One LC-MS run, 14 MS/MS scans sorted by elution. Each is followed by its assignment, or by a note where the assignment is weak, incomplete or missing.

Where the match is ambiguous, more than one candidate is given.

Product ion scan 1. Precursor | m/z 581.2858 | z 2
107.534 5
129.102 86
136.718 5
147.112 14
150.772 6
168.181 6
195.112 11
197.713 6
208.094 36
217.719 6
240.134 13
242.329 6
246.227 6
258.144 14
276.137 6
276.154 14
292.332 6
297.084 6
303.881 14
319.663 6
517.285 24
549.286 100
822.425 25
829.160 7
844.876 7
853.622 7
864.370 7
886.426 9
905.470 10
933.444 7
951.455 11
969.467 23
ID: KM[+15.9949]M[+15.9949]ATYKEK (very likely)
Peak assignments: 129.102 [y1-H2O] | 147.112 [y1] | 258.144 [y2-H2O] | 276.137 [b2] | 276.154 [y2] | 549.286 [parent-CH4SO++] | 886.426 [b7] | 951.455 [b8-CH4SO] | 969.467 [y8-CH4SO]

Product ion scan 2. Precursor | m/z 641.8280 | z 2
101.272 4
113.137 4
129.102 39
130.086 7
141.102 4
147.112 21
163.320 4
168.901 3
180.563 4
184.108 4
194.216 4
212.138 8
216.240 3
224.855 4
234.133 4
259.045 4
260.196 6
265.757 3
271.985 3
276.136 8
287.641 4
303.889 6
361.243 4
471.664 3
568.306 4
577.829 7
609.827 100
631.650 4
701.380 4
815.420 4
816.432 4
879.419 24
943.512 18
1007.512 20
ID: M[+15.9949]KKNM[+15.9949]EQTIK (near certain)
Peak assignments: 129.102 [y1-H2O] | 130.086 [y1-NH3] | 147.112 [y1] | 212.138 [b2-CH4SO] | 260.196 [y2] | 276.136 [b2] | 361.243 [y3] | 568.306 [y9++] | 609.827 [parent-CH4SO++] | 701.380 [y6-CH4SO] | 815.420 [y7-CH4SO] | 879.419 [y7] | 943.512 [y8-CH4SO] | 1007.512 [y8]

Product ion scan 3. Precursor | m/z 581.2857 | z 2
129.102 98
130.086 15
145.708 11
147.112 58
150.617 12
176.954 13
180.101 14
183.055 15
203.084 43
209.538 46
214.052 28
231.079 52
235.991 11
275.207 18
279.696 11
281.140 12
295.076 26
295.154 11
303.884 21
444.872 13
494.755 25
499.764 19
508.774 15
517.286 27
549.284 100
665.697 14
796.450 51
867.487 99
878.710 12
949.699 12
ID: M[+15.9949]M[+15.9949]ATYKEKK (near certain)
Peak assignments: 129.102 [y1-H2O] | 130.086 [y1-NH3] | 147.112 [y1] | 231.079 [b2-CH4SO] | 275.207 [y2] | 295.076 [b2] | 549.284 [parent-CH4SO++] | 796.450 [y6] | 867.487 [y7]

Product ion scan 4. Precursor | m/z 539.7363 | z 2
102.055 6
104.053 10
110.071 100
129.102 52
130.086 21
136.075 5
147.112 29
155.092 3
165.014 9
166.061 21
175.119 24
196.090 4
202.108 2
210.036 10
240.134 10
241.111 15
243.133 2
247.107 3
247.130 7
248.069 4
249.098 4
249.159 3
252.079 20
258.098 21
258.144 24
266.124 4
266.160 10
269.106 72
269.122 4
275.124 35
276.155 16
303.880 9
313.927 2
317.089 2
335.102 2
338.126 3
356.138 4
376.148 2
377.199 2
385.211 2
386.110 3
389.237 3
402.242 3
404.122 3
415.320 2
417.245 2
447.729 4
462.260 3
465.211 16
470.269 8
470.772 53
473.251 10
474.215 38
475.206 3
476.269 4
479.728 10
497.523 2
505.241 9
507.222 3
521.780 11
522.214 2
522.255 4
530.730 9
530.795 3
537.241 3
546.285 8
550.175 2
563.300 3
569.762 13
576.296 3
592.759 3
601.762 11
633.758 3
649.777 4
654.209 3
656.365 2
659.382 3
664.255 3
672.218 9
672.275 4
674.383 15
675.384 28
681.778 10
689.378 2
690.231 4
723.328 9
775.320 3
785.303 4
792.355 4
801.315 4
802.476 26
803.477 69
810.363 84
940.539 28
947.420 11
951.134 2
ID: MHSC[+57.0215]SSLEK (near certain)
Peak assignments: 102.055 [imm. E] | 104.053 [imm. M] | 110.071 [imm. H] | 129.102 [y1-H2O] | 130.086 [y1-NH3] | 147.112 [y1] | 241.111 [a2] | 243.133 [LE internal] | 248.069 [SC[+57.0215] internal] | 258.144 [y2-H2O] | 269.106 [b2] | 276.155 [y2] | 317.089 [SC[+57.0215]S-H2O internal] | 335.102 [SC[+57.0215]S internal] | 338.126 [b3-H2O] | 356.138 [b3] | 389.237 [y3] | 465.211 [y8-H2O++] | 474.215 [y8++] | 476.269 [y4] | 530.730 [parent-H2O++] | 563.300 [y5] | 672.218 [b6-H2O] | 690.231 [b6] | 723.328 [y6] | 785.303 [b7-H2O] | 792.355 [y7-H2O] | 810.363 [y7] | 947.420 [y8]

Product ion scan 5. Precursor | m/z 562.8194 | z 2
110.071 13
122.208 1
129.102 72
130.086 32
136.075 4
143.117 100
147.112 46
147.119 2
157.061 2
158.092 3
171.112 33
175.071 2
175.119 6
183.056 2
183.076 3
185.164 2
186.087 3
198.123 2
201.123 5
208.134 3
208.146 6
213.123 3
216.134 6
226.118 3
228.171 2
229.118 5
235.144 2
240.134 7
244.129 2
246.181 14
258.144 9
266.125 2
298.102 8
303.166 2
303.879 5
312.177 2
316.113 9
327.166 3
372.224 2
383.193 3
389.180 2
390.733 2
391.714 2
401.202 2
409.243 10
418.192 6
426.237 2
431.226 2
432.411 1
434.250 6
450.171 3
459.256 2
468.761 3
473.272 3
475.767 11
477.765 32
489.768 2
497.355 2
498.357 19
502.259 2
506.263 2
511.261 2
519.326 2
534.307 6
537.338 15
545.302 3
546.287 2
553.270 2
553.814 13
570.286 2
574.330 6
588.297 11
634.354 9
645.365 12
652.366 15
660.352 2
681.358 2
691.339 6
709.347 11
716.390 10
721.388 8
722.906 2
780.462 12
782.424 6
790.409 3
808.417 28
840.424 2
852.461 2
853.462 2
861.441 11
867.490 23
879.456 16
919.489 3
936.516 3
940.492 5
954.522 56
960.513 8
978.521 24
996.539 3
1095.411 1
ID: GLSSKDKYVK (near certain)
Peak assignments: 129.102 [y1-H2O] | 130.086 [y1-NH3] | 136.075 [imm. Y] | 143.117 [a2] | 147.112 [y1] | 157.061 [SS-H2O internal] | 171.112 [b2] | 175.071 [SS internal] | 198.123 [SK-H2O internal] | 201.123 [LS internal] | 216.134 [SK internal] | 228.171 [y2-H2O] | 240.134 [b3-H2O] | 244.129 [KD internal] | 246.181 [y2] | 258.144 [b3] | 303.166 [SSK internal] | 327.166 [b4-H2O] | 372.224 [KDK internal] | 390.733 [y6++] | 409.243 [y3] | 418.192 [SSKD internal] | 431.226 [b8-H2O++] | 434.250 [y7++] | 459.256 [SKDK internal] | 468.761 [y8-H2O++] | 473.272 [b5] | 477.765 [y8++] | 489.768 [b9++] | 506.263 [DKYV internal] | 519.326 [y4-H2O] | 534.307 [y9++] | 537.338 [y4] | 553.814 [parent-H2O++] | 570.286 [b6-H2O] | 588.297 [b6] | 634.354 [y5-H2O] | 652.366 [y5] | 716.390 [b7] | 780.462 [y6] | 861.441 [b8-H2O] | 867.490 [y7] | 879.456 [b8] | 936.516 [y8-H2O] | 954.522 [y8] | 960.513 [b9-H2O] | 978.521 [b9]

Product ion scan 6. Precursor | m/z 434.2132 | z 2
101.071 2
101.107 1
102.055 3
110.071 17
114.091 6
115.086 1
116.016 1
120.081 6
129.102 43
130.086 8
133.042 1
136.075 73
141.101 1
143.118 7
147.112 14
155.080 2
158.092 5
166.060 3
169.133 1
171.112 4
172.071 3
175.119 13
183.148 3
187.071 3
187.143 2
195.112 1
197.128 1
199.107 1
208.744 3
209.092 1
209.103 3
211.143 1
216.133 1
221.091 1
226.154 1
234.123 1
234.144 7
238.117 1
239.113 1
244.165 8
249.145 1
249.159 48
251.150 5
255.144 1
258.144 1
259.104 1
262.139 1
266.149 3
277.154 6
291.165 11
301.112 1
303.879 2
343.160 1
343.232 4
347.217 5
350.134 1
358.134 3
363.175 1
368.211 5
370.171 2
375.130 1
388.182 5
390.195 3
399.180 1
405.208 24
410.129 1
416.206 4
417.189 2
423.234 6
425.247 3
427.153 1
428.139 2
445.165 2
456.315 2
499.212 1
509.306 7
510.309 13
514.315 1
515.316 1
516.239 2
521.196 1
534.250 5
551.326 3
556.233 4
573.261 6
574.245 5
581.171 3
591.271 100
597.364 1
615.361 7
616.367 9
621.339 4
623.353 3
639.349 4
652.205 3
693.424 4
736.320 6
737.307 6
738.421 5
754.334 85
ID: IYGENGSK (near certain)
Peak assignments: 101.107 [imm. K] | 102.055 [imm. E] | 129.102 [y1-H2O] | 130.086 [y1-NH3] | 136.075 [imm. Y] | 147.112 [y1] | 172.071 [NG internal] | 187.071 [GE internal] | 216.133 [y2-H2O] | 221.091 [YG internal] | 234.144 [y2] | 249.159 [a2] | 259.104 [NGS internal] | 277.154 [b2] | 291.165 [y3] | 301.112 [GEN internal] | 350.134 [YGE internal] | 358.134 [GENG internal] | 388.182 [y4-NH3] | 405.208 [y4] | 516.239 [y5-H2O] | 534.250 [y5] | 573.261 [y6-H2O] | 574.245 [y6-NH3] | 591.271 [y6] | 736.320 [y7-H2O] | 737.307 [y7-NH3] | 754.334 [y7]

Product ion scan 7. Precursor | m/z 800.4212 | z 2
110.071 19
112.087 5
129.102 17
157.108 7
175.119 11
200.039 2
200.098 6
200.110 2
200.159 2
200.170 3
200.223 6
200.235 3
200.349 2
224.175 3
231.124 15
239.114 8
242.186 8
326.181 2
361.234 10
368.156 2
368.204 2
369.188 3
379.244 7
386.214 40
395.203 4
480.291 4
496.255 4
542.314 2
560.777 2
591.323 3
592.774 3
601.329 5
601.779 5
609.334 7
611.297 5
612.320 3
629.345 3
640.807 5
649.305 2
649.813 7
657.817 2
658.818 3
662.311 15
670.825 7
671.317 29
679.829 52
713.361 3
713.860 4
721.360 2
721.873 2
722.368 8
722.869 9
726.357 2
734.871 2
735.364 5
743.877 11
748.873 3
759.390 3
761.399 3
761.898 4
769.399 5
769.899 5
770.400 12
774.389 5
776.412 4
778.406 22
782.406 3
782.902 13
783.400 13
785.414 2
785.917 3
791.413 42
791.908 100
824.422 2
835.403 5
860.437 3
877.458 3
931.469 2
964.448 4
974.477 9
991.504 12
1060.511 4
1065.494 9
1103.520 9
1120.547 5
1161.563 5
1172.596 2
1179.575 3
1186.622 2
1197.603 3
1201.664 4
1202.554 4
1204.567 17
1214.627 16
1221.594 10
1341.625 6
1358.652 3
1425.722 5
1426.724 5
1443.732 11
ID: LKHTENTFSRPGGR (near certain)
Peak assignments: 110.071 [imm. H] | 112.087 [imm. R-NH3] | 157.108 [y1-H2O] | 175.119 [y1] | 224.175 [b2-H2O] | 239.114 [HT internal] | 242.186 [b2] | 361.234 [b3-H2O] | 368.156 [HTE internal] | 368.204 [y4-H2O] | 369.188 [y4-NH3] | 379.244 [b3] | 386.214 [y4] | 480.291 [b4] | 496.255 [y9++] | 542.314 [y5] | 560.777 [y10++] | 591.323 [b5-H2O] | 609.334 [b5] | 611.297 [y11++] | 612.320 [y6-NH3] | 629.345 [y6] | 670.825 [y12-H2O++] | 671.317 [y12-NH3++] | 679.829 [y12++] | 713.361 [b13++] | 713.860 [b13++ isotope] | 734.871 [y13-H2O++] | 735.364 [y13-NH3++] | 743.877 [y13++] | 759.390 [y7-NH3] | 776.412 [y7] | 791.413 [parent-H2O++] | 791.908 [parent-NH3++] | 824.422 [b7] | 860.437 [y8-NH3] | 877.458 [y8] | 974.477 [y9-NH3] | 991.504 [y9] | 1103.520 [y10-NH3] | 1120.547 [y10] | 1186.622 [a10] | 1197.603 [b10-NH3] | 1204.567 [y11-NH3] | 1214.627 [b10] | 1221.594 [y11] | 1341.625 [y12-NH3] | 1358.652 [y12] | 1425.722 [b13] | 1426.724 [b13 isotope]

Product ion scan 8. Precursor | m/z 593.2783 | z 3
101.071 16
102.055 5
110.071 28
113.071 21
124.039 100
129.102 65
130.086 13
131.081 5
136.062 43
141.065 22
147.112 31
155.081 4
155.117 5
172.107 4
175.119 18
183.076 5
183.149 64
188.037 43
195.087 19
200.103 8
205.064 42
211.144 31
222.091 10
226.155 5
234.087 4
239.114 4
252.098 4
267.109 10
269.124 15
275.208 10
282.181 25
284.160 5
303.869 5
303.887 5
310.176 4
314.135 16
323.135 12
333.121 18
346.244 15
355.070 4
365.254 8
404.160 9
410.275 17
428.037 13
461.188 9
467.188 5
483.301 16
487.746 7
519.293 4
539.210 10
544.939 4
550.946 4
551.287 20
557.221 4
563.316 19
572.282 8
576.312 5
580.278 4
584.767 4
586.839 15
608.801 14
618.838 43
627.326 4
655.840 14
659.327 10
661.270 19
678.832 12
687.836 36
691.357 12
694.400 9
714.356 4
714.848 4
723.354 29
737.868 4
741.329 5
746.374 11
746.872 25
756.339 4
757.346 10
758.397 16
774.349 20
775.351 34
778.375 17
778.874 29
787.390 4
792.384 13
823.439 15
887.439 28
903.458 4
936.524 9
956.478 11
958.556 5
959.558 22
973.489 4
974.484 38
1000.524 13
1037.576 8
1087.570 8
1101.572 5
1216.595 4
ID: GM[+15.9949]QAGTDTLEM[+15.9949]QHAKK (near certain)
Peak assignments: 101.071 [imm. Q] | 102.055 [imm. E] | 110.071 [imm. H] | 129.102 [y1-H2O] | 130.086 [y1-NH3] | 141.065 [b2-CH4SO] | 147.112 [y1] | 205.064 [b2] | 269.124 [b3-CH4SO] | 275.208 [y2] | 333.121 [b3] | 346.244 [y3] | 404.160 [b4] | 483.301 [y4] | 519.293 [y9-CH4SO++] | 551.287 [y9++] | 608.801 [y10++] | 627.326 [y11-CH4SO++] | 655.840 [y12-CH4SO++] | 659.327 [y11++] | 678.832 [y12-H2O++] | 687.836 [y12++] | 691.357 [y13-CH4SO++] | 694.400 [y6-CH4SO] | 714.356 [y13-H2O++] | 714.848 [y13-NH3++] | 723.354 [y13++] | 758.397 [y6] | 778.375 [y14-H2O++] | 778.874 [y14-NH3++] | 787.390 [y14++] | 823.439 [y7-CH4SO] | 887.439 [y7] | 936.524 [y8-CH4SO] | 1000.524 [y8] | 1037.576 [y9-CH4SO] | 1101.572 [y9] | 1216.595 [y10]

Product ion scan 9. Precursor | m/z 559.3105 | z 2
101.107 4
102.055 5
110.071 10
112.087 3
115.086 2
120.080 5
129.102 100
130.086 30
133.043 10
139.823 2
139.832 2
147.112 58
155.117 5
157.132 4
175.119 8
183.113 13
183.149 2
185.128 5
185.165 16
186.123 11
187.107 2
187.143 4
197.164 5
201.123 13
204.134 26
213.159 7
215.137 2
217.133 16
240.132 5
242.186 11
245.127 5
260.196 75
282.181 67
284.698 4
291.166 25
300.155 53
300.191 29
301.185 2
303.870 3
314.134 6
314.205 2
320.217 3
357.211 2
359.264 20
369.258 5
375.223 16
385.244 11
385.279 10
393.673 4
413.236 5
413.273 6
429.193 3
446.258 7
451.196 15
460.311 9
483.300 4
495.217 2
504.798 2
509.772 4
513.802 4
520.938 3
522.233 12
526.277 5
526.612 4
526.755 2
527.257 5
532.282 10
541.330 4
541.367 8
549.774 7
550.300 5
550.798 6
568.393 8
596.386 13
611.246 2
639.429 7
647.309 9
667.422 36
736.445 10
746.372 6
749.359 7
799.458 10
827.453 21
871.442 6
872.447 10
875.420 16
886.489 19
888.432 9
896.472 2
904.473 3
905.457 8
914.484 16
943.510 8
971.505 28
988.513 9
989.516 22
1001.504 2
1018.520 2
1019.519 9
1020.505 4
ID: VIRNIAC[+57.0215]SGK (near certain)
Peak assignments: 101.107 [imm. K] | 112.087 [imm. R-NH3] | 129.102 [y1-H2O] | 130.086 [y1-NH3] | 133.043 [imm. C(cam)] | 147.112 [y1] | 185.165 [a2] | 186.123 [y2-H2O] | 187.107 [y2-NH3] | 204.134 [y2] | 213.159 [b2] | 291.166 [y3] | 369.258 [b3] | 451.196 [y4] | 483.300 [b4] | 509.772 [y9++] | 522.233 [y5] | 550.300 [parent-H2O++] | 550.798 [parent-NH3++] | 568.393 [a5] | 596.386 [b5] | 639.429 [a6] | 667.422 [b6] | 749.359 [y7] | 799.458 [a7] | 827.453 [b7] | 886.489 [a8] | 888.432 [y8-NH3] | 896.472 [b8-H2O] | 905.457 [y8] | 914.484 [b8] | 943.510 [a9] | 971.505 [b9]

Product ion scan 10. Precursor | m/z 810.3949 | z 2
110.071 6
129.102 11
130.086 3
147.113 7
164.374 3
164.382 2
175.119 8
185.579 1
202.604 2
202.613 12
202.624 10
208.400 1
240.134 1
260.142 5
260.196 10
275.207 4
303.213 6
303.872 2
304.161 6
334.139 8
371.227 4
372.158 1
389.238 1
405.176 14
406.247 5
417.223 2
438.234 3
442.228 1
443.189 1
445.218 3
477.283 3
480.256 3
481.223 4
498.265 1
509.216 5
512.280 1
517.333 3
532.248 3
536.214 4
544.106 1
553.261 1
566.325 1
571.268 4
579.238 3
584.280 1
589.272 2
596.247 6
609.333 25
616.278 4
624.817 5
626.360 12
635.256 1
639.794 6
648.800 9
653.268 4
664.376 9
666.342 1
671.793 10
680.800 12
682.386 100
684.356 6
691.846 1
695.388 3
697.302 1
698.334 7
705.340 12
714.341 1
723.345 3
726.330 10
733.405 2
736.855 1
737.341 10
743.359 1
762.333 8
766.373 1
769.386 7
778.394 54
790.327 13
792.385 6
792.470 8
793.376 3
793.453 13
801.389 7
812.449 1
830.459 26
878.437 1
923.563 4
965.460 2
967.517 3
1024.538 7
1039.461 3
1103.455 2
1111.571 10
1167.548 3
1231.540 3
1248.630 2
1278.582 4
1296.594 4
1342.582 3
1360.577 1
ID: [-17.0265]-QLM[+15.9949]HSGHPSEKEIK (near certain)
Peak assignments: 110.071 [imm. H] | 129.102 [y1-H2O] | 130.086 [y1-NH3] | 147.113 [y1] | 260.196 [y2] | 371.227 [y3-H2O] | 372.158 [b3] | 389.238 [y3] | 442.228 [PSEK internal] | 445.218 [b4-CH4SO] | 481.223 [a4] | 509.216 [b4] | 517.333 [y4] | 532.248 [b5-CH4SO] | 571.268 [PSEKE internal] | 589.272 [b6-CH4SO] | 596.247 [b5] | 616.278 [b11++] | 624.817 [y11++] | 635.256 [b6-H2O] | 653.268 [b6] | 671.793 [b12-H2O++] | 680.800 [b12++] | 684.356 [PSEKEI internal] | 698.334 [y12++] | 726.330 [b7-CH4SO] | 733.405 [y6] | 737.341 [b13++] | 762.333 [a7] | 778.394 [parent-CH4SO++] | 790.327 [b7] | 801.389 [parent-H2O++] | 812.449 [y7-H2O] | 830.459 [y7] | 967.517 [y8] | 1024.538 [y9] | 1039.461 [b10-CH4SO] | 1103.455 [b10] | 1111.571 [y10] | 1167.548 [b11-CH4SO] | 1231.540 [b11] | 1248.630 [y11] | 1296.594 [b12-CH4SO] | 1342.582 [b12-H2O]

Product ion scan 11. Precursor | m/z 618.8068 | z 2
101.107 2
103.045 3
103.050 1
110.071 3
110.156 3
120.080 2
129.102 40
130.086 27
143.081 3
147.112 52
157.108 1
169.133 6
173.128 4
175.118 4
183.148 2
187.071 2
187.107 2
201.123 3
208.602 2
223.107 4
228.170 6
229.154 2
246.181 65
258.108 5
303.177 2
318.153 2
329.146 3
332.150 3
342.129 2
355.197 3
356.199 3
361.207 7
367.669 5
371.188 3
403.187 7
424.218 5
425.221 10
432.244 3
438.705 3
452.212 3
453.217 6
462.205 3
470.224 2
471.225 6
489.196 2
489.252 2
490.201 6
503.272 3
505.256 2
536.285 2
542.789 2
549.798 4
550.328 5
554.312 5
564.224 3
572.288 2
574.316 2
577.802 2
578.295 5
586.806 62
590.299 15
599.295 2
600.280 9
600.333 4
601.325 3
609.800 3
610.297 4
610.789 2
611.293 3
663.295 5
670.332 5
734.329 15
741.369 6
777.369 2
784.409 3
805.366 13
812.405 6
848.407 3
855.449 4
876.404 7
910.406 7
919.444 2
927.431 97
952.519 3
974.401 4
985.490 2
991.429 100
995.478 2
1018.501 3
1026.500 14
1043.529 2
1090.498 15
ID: RMM[+15.9949]EVAAADVK (likely) / RM[+15.9949]MEVAAADVK (long shot)
Peak assignments, assuming the first: 101.107 [imm. K] | 129.102 [y1-H2O] | 130.086 [y1-NH3] | 143.081 [AA internal] | 147.112 [y1] | 187.071 [AD internal] | 228.170 [y2-H2O] | 229.154 [y2-NH3] | 246.181 [y2] | 258.108 [AAD internal] | 329.146 [AAAD internal] | 332.150 [b5++] | 361.207 [y3] | 367.669 [b6++] | 371.188 [b3-CH4SO] | 403.187 [b7++] | 432.244 [y4] | 438.705 [b8++] | 564.224 [b4] | 574.316 [y6] | 586.806 [parent-CH4SO++] | 599.295 [b5-CH4SO] | 609.800 [parent-H2O++] | 610.297 [parent-NH3++] | 663.295 [b5] | 670.332 [b6-CH4SO] | 734.329 [b6] | 741.369 [b7-CH4SO] | 777.369 [a7] | 805.366 [b7] | 812.405 [b8-CH4SO] | 848.407 [a8] | 876.404 [b8] | 927.431 [b9-CH4SO] | 974.401 [b9-NH3] | 991.429 [b9] | 1026.500 [b10-CH4SO] | 1090.498 [b10]

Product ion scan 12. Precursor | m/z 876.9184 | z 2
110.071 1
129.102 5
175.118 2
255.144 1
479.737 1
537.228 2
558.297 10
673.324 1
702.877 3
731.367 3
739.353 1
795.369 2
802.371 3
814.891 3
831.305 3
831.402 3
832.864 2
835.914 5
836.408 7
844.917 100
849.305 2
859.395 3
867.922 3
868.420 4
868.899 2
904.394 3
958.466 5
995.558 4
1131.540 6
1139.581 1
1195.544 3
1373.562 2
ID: KM[+15.9949]GSIFDREDQASPR (very likely)
Peak assignments: 175.118 [y1] | 255.144 [y2-NH3] | 479.737 [y8++] | 558.297 [y5] | 673.324 [y6] | 731.367 [b7-CH4SO] | 739.353 [y13++] | 795.369 [b7] | 802.371 [y7] | 844.917 [parent-CH4SO++] | 958.466 [y8] | 1131.540 [b10-CH4SO] | 1195.544 [b10]

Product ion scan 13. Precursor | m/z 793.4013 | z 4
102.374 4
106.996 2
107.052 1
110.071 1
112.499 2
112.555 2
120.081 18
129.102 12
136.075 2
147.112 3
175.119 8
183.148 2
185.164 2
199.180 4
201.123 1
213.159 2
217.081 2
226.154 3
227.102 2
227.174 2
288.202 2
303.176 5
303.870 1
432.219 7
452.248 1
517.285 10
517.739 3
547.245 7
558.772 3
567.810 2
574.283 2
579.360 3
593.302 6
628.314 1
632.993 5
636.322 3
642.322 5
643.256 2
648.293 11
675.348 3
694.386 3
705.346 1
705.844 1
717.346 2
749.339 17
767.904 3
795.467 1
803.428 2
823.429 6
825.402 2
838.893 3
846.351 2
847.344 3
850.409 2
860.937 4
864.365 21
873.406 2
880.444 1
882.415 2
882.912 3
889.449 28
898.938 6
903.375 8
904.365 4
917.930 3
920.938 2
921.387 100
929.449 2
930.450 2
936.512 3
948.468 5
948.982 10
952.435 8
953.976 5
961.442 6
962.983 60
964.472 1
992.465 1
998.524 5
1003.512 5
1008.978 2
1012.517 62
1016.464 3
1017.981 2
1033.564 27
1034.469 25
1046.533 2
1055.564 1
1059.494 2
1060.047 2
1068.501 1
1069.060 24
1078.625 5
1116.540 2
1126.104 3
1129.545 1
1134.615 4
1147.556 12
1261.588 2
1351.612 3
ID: KPPESKKPSVPETEADGFVLLGDTTDEQR (near certain)
Peak assignments: 120.081 [imm. F] | 175.119 [y1] | 185.164 [VL-CO internal] | 199.180 [LL-CO internal] | 213.159 [VL internal] | 217.081 [ES internal] | 226.154 [b2] | 227.102 [PE internal] | 227.174 [LL internal] | 303.176 [y2] | 432.219 [y3] | 452.248 [b4] | 517.739 [y9++] | 547.245 [y4] | 574.283 [y10++] | 593.302 [b17+++] | 642.322 [b18+++] | 643.256 [PETEAD internal] | 648.293 [y5] | 675.348 [b19+++] | 694.386 [b13-H2O++] | 717.346 [y13-NH3++] | 749.339 [y6] | 767.904 [b14++] | 795.467 [b7] | 803.428 [b15++] | 846.351 [y7-H2O] | 847.344 [y7-NH3] | 860.937 [b16++] | 864.365 [y7] | 880.444 [b17-H2O++] | 889.449 [b17++] | 903.375 [y8-H2O] | 904.365 [y8-NH3] | 921.387 [y8] | 953.976 [b18-H2O++] | 962.983 [b18++] | 1003.512 [b19-H2O++] | 1012.517 [b19++] | 1016.464 [y9-H2O] | 1034.469 [y9] | 1060.047 [b20-H2O++] | 1069.060 [b20++] | 1078.625 [b10] | 1129.545 [y10-H2O] | 1147.556 [y10]

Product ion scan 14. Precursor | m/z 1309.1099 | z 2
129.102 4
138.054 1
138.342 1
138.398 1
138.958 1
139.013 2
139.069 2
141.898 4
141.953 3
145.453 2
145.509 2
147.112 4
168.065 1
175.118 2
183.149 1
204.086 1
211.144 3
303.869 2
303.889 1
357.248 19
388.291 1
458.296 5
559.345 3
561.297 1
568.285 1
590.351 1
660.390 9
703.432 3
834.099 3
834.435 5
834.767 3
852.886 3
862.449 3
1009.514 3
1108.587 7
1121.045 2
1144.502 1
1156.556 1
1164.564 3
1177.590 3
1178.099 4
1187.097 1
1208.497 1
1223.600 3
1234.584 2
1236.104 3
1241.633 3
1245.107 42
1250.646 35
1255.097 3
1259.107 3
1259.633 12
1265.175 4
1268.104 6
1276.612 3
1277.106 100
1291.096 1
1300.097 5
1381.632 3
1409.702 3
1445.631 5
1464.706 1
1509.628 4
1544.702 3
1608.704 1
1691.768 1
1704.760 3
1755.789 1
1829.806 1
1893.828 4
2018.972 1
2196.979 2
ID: ARM[+15.9949]QEAM[+15.9949]TQEVSDVFSDTTTPIK (very likely)
Peak assignments: 129.102 [y1-H2O] | 147.112 [y1] | 357.248 [y3] | 458.296 [y4] | 559.345 [y5] | 568.285 [b5-CH4SO] | 660.390 [y6] | 862.449 [y8] | 1009.514 [y9] | 1108.587 [y10] | 1144.502 [b10-CH4SO] | 1208.497 [b10] | 1223.600 [y11] | 1277.106 [parent-CH4SO++] | 1300.097 [parent-H2O++] | 1409.702 [y13] | 1445.631 [b13-CH4SO] | 1509.628 [b13] | 1544.702 [b14-CH4SO] | 1608.704 [b14] | 1691.768 [b15-CH4SO] | 1893.828 [b17-CH4SO]

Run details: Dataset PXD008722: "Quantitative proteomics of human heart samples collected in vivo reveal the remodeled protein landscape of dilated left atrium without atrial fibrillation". The sample is from Homo sapiens. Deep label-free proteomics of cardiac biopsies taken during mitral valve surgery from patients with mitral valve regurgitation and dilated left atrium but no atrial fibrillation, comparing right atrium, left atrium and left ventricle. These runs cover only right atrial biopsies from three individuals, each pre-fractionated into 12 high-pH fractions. Conditions of this sample: material: right atrium biopsy; clinical group: mitral valve regurgitation; fraction: 12. Enzyme used for proteolysis: trypsin. Instrument used: Q Exactive. Fragmentation used: HCD.